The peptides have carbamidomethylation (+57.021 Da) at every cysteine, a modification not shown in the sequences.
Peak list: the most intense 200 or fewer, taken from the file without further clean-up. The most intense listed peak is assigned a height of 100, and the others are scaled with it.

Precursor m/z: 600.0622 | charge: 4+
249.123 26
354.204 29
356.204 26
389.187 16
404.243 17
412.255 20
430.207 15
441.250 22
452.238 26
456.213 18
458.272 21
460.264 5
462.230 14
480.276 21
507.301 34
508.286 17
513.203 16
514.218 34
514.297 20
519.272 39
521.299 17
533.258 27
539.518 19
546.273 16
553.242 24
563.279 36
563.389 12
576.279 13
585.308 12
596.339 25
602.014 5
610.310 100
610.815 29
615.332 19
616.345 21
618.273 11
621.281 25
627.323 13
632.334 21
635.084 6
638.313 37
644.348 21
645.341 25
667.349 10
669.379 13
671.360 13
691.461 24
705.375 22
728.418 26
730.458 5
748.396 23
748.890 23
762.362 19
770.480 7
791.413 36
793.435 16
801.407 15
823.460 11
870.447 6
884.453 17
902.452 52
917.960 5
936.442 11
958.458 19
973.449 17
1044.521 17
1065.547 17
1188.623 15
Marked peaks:
y4: 458.27
y5 +W: 644.35
y6 +F: 791.41
y7^2 +K: 460.26
y10^2 +ADN: 610.31
y12^2 +YI: 748.40
y15^2 +PLE: 917.96
b5: 563.28
b8 +PLE: 902.45
b9^2 +Y: 533.26
b15^3: 585.31
y4-NH3: 441.25
y5-NH3: 627.32
y8-H2O^2: 508.29
b8-H2O: 884.45
y10^2 iso1: 610.82
Candidate sequences:
- EKAAYPLEYIADNKFWPSVR, probability 0.90
Elemental formula: C113H165N27O31; Explained intensity: 31%; Bond coverage: 8 of 19; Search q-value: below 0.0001; Taxon: Flavobacterium johnsoniae

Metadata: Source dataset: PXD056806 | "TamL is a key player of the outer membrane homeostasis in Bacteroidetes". The sample is from Flavobacterium johnsoniae. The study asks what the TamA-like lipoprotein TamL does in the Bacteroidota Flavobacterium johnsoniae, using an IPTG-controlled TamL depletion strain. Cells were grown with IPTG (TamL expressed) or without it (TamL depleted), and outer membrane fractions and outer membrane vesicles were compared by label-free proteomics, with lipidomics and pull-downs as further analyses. Sample conditions: medium: CYE medium. Cleavage enzyme: trypsin. Spectra were acquired on timsTOF Pro.